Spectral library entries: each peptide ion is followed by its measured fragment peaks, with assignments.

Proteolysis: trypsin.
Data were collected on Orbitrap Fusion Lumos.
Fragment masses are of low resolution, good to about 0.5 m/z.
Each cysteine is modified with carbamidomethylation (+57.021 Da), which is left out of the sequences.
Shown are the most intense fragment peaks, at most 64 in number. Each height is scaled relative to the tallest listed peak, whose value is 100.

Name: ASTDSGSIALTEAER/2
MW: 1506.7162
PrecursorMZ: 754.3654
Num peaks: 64
159.2 3 b(2)
175.2 5 y(1)
217.1 2
242.2 6 b(3)-18
286.2 4 y(2)-18
304.2 6 y(2)
329.2 3
357.2 4
375.3 11 y(3) or b(4)
398.3 2
412.3 3
416.2 2
426.3 3
430.2 4
444.3 3 b(5)-18
448.2 2
462.2 3 b(5)
483.2 3
486.3 2
499.3 3
501.4 4 b(6)-18
504.4 9 y(4)
525.4 3
543.3 3
552.3 3
561.3 2
570.3 6
588.3 7
595.3 2
605.4 33 y(5)
612.3 2
614.4 5
615.5 2
630.3 3
648.5 2
657.5 3
666.5 12 y(13)-18(2+)
673.3 4
683.4 6
692.5 4
701.4 7
714.7 16
718.4 43 y(6)
727.6 5
736.5 3
745.5 5 precursor-18(2+)
748.7 3
772.4 5
789.5 100 y(7)
902.5 44 y(8)
952.7 3
971.6 3 y(9)-18
989.6 35 y(9)
1016.8 3
1028.6 5 y(10)-18
1046.6 69 y(10)
1076.6 4
1115.6 7
1133.6 60 y(11)
1207.7 2
1230.7 7 y(12)-18
1248.7 38 y(12)
1331.7 2 y(13)-18
1349.7 11 y(13)
How sure: 99%

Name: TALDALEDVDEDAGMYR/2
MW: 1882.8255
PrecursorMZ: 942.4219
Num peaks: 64
173.1 10 b(2)
175.1 3 y(1)
185.2 3
229.2 3
241.2 3
268.2 3 b(3)-18
270.2 3
286.2 4 b(3)
300.2 12
338.2 4 y(2)
341.2 7
355.3 3
358.2 3
359.2 7
371.2 4
383.2 7 b(4)-18
401.3 9 b(4)
427.3 4
429.3 3
444.3 3 a(5)
454.3 11 b(5)-18
469.3 5 y(3)
472.3 10 b(5)
484.3 2
496.3 2
526.3 8 y(4)
539.3 2
540.3 3
567.4 4 b(6)-18
585.4 5 b(6)
597.3 39 y(5)
657.4 3
695.4 3 y(6)-17
703.4 3
712.4 13 y(6)
759.4 3
811.4 4 b(8)-18
823.4 4 y(7)-18
829.5 3 b(8)
841.4 29 y(7)
933.9 3
956.4 41 y(8)
976.6 3
1012.6 5
1038.6 3
1049.9 2
1055.5 41 y(9)
1091.5 3
1113.7 3
1152.5 6 y(10)-18
1153.5 2
1170.5 68 y(10)
1190.6 3
1281.5 21 y(11)-18
1299.5 100 y(11)
1359.8 2
1376.6 3
1395.7 3 y(12)-17
1412.6 62 y(12)
1465.7 2 y(13)-18
1483.7 35 y(13)
1580.7 4 y(14)-18
1598.7 35 y(14)
1711.8 6 y(15)
How sure: 99%

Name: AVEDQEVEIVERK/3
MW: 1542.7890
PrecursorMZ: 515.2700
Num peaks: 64
171.2 8 b(2)
244.2 3
258.2 4
270.2 3
303.3 4 y(2)
323.0 3
332.4 4
341.3 4
355.2 5
373.2 5
378.1 3
389.2 3
405.8 5
424.3 5
432.3 8 y(3)
436.7 4 y(7)(2+)
441.5 3
456.2 3
465.4 4
484.2 9
491.4 3
492.2 6
500.0 6
501.1 3
502.1 10
510.2 7
518.3 5
531.4 17 y(4)
552.3 7
556.6 17 y(9)-18(2+) or b(10)(2+)
557.5 4
565.3 8 y(9)(2+)
565.9 11
573.2 5
583.2 6
589.4 15
597.9 3
601.3 6
614.0 6
623.0 32 y(10)(2+)
638.8 4
644.4 21 y(5)
645.4 3 y(5) M+1
655.4 3
660.4 3
669.7 5
672.3 4 b(6)
678.6 37 y(11)-18(2+)
687.6 100 y(11)(2+)
699.2 7
712.4 4
717.4 3
728.6 3
730.4 4
736.6 18
737.4 3
745.6 3
755.5 4 y(6)-18
773.5 45 y(6)
865.5 9
872.6 25 y(7)
983.6 3 y(8)-18
1001.6 17 y(8)
1245.7 3
How sure: 99%

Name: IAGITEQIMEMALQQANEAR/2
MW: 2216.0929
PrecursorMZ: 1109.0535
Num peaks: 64
242.2 9 b(3)
246.2 3 y(2)
325.3 3
327.2 7 a(4)
343.3 3
355.2 3 b(4)
359.1 6
375.2 3 y(3)
454.3 5
456.3 3 b(5)
472.2 8 y(4)-17
489.4 6 y(4)
540.5 3
560.3 10 y(5)
567.3 5 b(6)-18
582.3 3
585.4 4 b(6)
600.4 7
602.3 3
642.4 4
668.4 4
671.4 3 y(6)-17
678.5 3
685.4 4 a(7)
688.4 14 y(6)
695.4 6 b(7)-18
713.5 13 b(7)
732.5 3
781.5 3
798.5 7
799.5 3
808.5 4 b(8)-18
816.5 22 y(7)
826.5 8 b(8)
844.5 3
929.5 26 y(8)
958.5 3
973.5 5
1000.5 31 y(9)
1069.5 3
1082.4 5
1086.6 6 b(10)
1100.5 3
1114.7 3 y(10)-17
1131.6 35 y(10)
1157.6 3
1175.7 3
1217.6 4 b(11)
1223.8 3
1242.7 6 y(11)-18
1260.7 39 y(11)
1288.7 3 b(12)
1355.8 3
1366.0 3
1374.7 6 y(12)-17
1391.7 100 y(12)
1487.8 4 y(13)-17
1504.8 46 y(13)
1615.8 11 y(14)-17
1632.8 26 y(14)
1743.9 5 y(15)-18
1761.9 23 y(15)
1845.9 5 y(16)-17
1862.9 34 y(16)
How sure: 99%